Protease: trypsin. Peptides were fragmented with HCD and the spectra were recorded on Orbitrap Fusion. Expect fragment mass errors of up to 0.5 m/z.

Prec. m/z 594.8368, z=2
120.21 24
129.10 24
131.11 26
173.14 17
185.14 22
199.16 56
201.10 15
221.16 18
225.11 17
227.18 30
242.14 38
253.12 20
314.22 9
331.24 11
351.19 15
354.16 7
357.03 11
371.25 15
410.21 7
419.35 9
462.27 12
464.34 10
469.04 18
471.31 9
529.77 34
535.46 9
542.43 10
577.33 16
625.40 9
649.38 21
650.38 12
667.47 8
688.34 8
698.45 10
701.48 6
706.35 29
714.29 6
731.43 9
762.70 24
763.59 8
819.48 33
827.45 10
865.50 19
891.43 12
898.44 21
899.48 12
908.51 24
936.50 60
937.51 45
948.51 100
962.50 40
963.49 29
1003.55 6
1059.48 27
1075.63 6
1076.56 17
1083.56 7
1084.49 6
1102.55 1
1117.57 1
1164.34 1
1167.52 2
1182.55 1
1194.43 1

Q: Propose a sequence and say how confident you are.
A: LLAELNAIM[Oxidation]GK (very strong, 99%)

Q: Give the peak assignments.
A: 129.10 (y1-H2O), 199.16 (a2), 227.18 (b2), 351.19 (y3), 410.21 (b4-NH3), 464.34 (y4), 535.46 (y5), 649.38 (y6), 891.43 (y8), 962.50 (y9), 963.49 (y9 13C), 1075.63 (y10)

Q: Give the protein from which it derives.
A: MORC family CW-type zinc finger protein 3 (Morc3, F7BJB9), residues 181 to 191.

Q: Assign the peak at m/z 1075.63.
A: m/z 1075.63 represents y10, namely the last 10 residues (LAELNAIMGK), charge 1+.

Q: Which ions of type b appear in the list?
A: b2.